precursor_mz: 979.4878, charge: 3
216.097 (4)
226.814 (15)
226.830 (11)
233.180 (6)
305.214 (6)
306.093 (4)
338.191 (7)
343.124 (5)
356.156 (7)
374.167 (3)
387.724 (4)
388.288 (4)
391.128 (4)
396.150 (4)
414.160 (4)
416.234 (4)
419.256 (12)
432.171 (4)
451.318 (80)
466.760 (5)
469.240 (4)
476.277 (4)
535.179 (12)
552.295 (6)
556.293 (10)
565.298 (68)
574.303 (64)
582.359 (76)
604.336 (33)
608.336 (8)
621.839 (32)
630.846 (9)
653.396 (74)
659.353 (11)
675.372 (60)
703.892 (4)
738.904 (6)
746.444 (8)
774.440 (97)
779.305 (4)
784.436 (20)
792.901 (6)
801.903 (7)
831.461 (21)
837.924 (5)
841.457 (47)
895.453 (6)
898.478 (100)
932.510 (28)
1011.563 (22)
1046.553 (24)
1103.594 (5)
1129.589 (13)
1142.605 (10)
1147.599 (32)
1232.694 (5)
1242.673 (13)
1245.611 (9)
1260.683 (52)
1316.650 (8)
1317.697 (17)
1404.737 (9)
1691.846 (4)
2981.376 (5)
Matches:
* [TMTpro]-NGQAVGTNTIGSSEACMLGGMAMK[TMTpro] (firm, 99%)
Modifications: a TMTpro tag on the N-terminus and a TMTpro tag on K24
Calculated mass: 2935.4521 Da
Mass error: -3.6 ppm
Intensity explained: 72%
Bonds covered: 22 of 23
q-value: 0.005
Precursor neutral mass: 2935.442 Da
Residues the ladder does not order: S13-E14
Identified fragments:
mz,ion
451.318,y1
582.359,y2
653.396,y3
784.436,y4
841.457,y5
898.478,y6
1011.563,y7
1142.605,y8
1245.611,y9
1316.650,y10
419.256,b1
476.277,b2
604.336,b3
675.372,b4
774.440,b5
831.461,b6
932.510,b7
1046.553,b8
1147.599,b9
1260.683,b10
1317.697,b11
1404.737,b12
1691.846,b15
1129.589,b9-H2O
1242.673,b10-H2O
746.444,a5
1232.694,a10
216.097,TN internal
306.093,ACM internal
374.167,GTNT internal
391.128,SEAC internal
305.214,cleaved tag

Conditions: Digest: trypsin. Data were collected on Orbitrap Fusion Lumos.